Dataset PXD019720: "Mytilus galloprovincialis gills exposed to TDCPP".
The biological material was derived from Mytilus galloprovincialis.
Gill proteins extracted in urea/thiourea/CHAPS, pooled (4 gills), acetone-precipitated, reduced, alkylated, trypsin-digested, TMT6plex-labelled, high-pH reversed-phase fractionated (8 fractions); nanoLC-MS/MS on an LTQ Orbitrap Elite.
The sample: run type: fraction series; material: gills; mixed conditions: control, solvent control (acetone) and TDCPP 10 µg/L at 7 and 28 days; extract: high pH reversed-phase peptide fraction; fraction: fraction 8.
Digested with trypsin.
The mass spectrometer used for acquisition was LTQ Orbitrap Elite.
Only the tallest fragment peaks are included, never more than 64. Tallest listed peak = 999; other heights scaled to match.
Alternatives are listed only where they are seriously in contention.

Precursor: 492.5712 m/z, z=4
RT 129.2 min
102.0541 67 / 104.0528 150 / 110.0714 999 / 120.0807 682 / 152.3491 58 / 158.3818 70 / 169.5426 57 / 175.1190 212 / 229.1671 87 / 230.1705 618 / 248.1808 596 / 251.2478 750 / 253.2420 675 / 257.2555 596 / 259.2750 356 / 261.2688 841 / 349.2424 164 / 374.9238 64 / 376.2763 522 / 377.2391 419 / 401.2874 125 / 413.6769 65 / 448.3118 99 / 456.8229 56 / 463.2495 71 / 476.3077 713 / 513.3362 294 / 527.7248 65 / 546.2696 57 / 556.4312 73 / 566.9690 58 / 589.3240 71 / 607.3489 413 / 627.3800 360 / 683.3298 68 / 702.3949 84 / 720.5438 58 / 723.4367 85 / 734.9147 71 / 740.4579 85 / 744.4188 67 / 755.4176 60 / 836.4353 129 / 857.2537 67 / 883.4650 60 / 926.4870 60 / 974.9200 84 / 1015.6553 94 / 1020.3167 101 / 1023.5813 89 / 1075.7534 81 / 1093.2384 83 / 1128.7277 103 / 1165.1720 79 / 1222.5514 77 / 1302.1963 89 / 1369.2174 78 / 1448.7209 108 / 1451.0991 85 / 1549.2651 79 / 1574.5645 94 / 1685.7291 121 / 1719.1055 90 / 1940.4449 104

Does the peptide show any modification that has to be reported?
Reportable modification: yes; a TMT 6/10/11-plex tag on the N-terminus, a TMT 6/10/11-plex tag on K2 and a TMT 6/10/11-plex tag on K11.

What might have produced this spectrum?
(tmt)-LK(tmt)DLSIVLNHK(tmt)
Probability correct: 99%

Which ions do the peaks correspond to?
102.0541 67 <unassigned> / 104.0528 150 <unassigned> / 110.0714 999 <Imm-H> / 120.0807 682 <unassigned> / 152.3491 58 <unassigned> / 158.3818 70 <unassigned> / 169.5426 57 <unassigned> / 175.1190 212 <unassigned> / 229.1671 87 <unassigned> / 230.1705 618 <cleaved tag> / 248.1808 596 <unassigned> / 251.2478 750 <unassigned> / 253.2420 675 <unassigned> / 257.2555 596 <unassigned> / 259.2750 356 <unassigned> / 261.2688 841 <unassigned> / 349.2424 164 <unassigned> / 374.9238 64 <unassigned> / 376.2763 522 <y1> / 377.2391 419 <unassigned> / 401.2874 125 <unassigned> / 413.6769 65 <unassigned> / 448.3118 99 <unassigned> / 456.8229 56 <unassigned> / 463.2495 71 <unassigned> / 476.3077 713 <unassigned> / 513.3362 294 <y2> / 527.7248 65 <unassigned> / 546.2696 57 <unassigned> / 556.4312 73 <unassigned> / 566.9690 58 <unassigned> / 589.3240 71 <unassigned> / 607.3489 413 <unassigned> / 627.3800 360 <y3> / 683.3298 68 <unassigned> / 702.3949 84 <unassigned> / 720.5438 58 <unassigned> / 723.4367 85 <y4-NH3> / 734.9147 71 <unassigned> / 740.4579 85 <y4> / 744.4188 67 <unassigned> / 755.4176 60 <unassigned> / 836.4353 129 <unassigned> / 857.2537 67 <unassigned> / 883.4650 60 <unassigned> / 926.4870 60 <unassigned> / 974.9200 84 <unassigned> / 1015.6553 94 <b5> / 1020.3167 101 <unassigned> / 1023.5813 89 <unassigned> / 1075.7534 81 <unassigned> / 1093.2384 83 <unassigned> / 1128.7277 103 <b6> / 1165.1720 79 <unassigned> / 1222.5514 77 <unassigned> / 1302.1963 89 <unassigned> / 1369.2174 78 <unassigned> / 1448.7209 108 <unassigned> / 1451.0991 85 <unassigned> / 1549.2651 79 <unassigned> / 1574.5645 94 <unassigned> / 1685.7291 121 <unassigned> / 1719.1055 90 <unassigned> / 1940.4449 104 <unassigned>

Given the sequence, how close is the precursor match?
We calculate m/z 492.5710, so the error is +0.5 ppm.

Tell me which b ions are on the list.
b5 and b6.

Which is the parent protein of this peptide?
Tripeptidyl-peptidase 2 (MGAL_10B047648, A0A8B6H8W7), residues 909 to 919.

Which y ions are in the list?
y1, y2, y3 and y4.